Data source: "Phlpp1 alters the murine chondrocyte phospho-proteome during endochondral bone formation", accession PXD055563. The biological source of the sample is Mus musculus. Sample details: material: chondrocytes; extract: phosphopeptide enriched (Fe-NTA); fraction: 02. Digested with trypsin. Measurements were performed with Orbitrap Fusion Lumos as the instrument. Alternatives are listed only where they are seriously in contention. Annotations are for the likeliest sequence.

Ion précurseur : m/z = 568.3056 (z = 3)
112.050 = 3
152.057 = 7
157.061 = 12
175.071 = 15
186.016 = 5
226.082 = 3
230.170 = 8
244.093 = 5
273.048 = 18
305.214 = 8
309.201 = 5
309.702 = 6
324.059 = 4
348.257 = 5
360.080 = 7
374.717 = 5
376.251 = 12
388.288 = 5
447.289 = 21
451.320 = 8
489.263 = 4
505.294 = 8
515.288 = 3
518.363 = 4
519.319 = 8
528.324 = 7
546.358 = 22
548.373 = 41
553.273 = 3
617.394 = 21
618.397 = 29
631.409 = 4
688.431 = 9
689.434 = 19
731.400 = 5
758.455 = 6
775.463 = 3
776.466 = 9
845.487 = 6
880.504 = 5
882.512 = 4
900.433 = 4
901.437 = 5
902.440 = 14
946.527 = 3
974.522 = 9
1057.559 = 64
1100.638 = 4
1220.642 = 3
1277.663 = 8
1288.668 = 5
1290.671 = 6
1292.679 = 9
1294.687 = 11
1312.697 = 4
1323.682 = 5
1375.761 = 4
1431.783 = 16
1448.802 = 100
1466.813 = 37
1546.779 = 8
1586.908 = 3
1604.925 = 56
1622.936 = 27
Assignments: 451.32 [y_1], 548.37 [y_2], 376.25 [b_1], 505.29 [b_2], 374.72 [b_4(2+)], 845.49 [b_5], 974.52 [b_6], 631.41 [y_3-H3PO4], 1100.64 [y_7-H3PO4], 731.40 [b_4-NH3], 1057.56 [b_7-H3PO4], 348.26 [a_1], 946.53 [a_6], 305.21 [cleaved tag]
Best hit: [+304.2071]-AESRPET[+79.9663]PK[+304.2071]
Posterior probability: 0.99
Modified residues: a TMTpro tag on the N-terminus, phosphorylation on T7 and a TMTpro tag on K9
Theoretical neutral mass: 1701.8948 Da
Precursor mass error: +0.1 ppm
Bond coverage: 7 of 8
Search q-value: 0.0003
From protein: Nipped-B-like protein (Nipbl, Q6KCD5)
Position in protein: 707-715